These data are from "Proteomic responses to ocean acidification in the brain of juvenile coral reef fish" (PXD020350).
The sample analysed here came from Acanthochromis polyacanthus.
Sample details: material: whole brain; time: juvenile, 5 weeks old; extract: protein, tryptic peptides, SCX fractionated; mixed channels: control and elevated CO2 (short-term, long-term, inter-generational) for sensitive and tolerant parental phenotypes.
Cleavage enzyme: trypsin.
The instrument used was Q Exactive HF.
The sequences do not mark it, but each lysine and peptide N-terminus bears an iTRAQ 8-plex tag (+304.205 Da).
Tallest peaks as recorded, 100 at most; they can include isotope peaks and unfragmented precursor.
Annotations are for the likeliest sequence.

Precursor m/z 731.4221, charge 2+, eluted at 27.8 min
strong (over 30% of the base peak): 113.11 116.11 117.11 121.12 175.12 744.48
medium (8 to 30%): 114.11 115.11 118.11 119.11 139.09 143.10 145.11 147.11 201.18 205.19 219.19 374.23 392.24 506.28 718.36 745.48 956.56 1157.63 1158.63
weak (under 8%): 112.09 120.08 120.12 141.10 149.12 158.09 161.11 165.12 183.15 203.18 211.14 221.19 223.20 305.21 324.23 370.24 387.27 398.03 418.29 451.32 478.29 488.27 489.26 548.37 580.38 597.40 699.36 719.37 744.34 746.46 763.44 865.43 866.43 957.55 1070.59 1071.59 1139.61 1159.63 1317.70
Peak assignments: 175.12: y1, 387.27: y3, 597.40: y5, 744.48: y6, 956.56: y8, 1070.59: y9, 392.24: b1, 506.28: b2, 718.36: b4, 865.43: b5, 158.09: y1-NH3, 370.24: y3-NH3, 580.38: y5-NH3, 488.27: b2-H2O, 489.26: b2-NH3, 478.29: a2, 183.15: PI-CO internal, 211.14: PI internal, 324.23: PIL internal, 112.09: imm R-NH3, 305.21: whole tag, 113.11: reporter, 114.11: reporter, 115.11: reporter, 116.11: reporter, 117.11: reporter, 118.11: reporter, 119.11: reporter, 120.12: reporter, 121.12: reporter, 719.37: b4 13C, 745.48: y6 13C, 866.43: b5 13C, 957.55: y8 13C, 1071.59: y9 13C
Likeliest peptide: SNPDFPILVR
Confidence in the match: 99%
Modified residues: only the fixed ones
Calculated monoisotopic mass: 1460.8294 Da
Error: +0.2 ppm
Intensity explained: 73%
Backbone bonds with an ion: 6 of 9
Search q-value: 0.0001
Stretches of unproven order: P3-D4, P6-I7, L8-V9